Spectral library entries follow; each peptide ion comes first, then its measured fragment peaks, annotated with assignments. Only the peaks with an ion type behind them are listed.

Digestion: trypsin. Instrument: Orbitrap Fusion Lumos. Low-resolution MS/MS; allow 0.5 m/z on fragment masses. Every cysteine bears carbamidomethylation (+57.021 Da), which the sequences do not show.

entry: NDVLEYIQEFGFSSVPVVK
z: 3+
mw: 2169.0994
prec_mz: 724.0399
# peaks
230.17 <17> b2
246.24 <8> y2
329.25 <29> b3
442.31 <87> y4
541.38 <14> y5
571.28 <27> b5
628.42 <31> y6
706.35 <20> a6
715.48 <66> y7
734.32 <40> b6
847.39 <21> b7
862.52 <32> y8
919.54 <100> y9
920.66 <20> y9 isotope
975.53 <13> b8
1066.60 <45> y10
1104.52 <24> b9
1195.68 <30> y11
1323.71 <13> y12
Confidence: very high

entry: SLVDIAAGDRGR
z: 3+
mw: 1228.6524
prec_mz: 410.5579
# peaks
173.29 <27> a2
194.82 <4> y3²⁺
201.25 <11> b2
215.23 <2> y2-NH3
316.38 <3> y6²⁺
351.94 <10> y7²⁺
388.35 <5> y3
399.41 <3> y8-H2O²⁺
408.53 <54> y8²⁺
465.84 <52> y9²⁺
515.54 <100> y10²⁺
543.31 <5> y5-NH3
560.29 <2> y5
614.36 <8> y6-NH3
631.36 <3> y6
684.42 <2> y7-H2O
685.37 <11> y7-NH3
702.42 <4> y7
Confidence: very high